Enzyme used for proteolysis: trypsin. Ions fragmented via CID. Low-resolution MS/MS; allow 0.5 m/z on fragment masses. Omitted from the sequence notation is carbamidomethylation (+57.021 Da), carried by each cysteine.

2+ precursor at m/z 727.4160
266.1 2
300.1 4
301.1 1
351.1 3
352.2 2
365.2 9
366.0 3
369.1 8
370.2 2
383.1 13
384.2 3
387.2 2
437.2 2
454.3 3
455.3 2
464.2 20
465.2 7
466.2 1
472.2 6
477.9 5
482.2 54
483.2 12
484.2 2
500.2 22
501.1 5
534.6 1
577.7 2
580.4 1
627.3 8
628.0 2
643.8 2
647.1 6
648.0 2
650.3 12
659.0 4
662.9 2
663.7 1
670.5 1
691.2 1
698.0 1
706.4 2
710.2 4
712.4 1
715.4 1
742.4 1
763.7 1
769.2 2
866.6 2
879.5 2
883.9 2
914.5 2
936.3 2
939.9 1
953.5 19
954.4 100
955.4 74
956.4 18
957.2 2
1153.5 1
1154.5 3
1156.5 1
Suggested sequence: TVVSIPDGPSALAVK
Probability correct: 99%
PTMs: none | Theoretical neutral mass: 1452.8188 Da | Bond coverage: 5 of 14 | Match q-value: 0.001 | Neutral mass: 1452.817 Da | Residues the ladder does not order: T1-V2, S4-I5, P6-G8, P9-S10, A11-K15
Interpreted peaks: y10 (954.4), y10+i (955.4), b5-H2O (482.2), b5 (500.2), b10 (953.5), b4-H2O (369.1), y13²⁺ (627.3), a5 (472.2), y10²⁺ (477.9), y12 (1154.5), b8 (769.2), b4-H2O+i (370.2)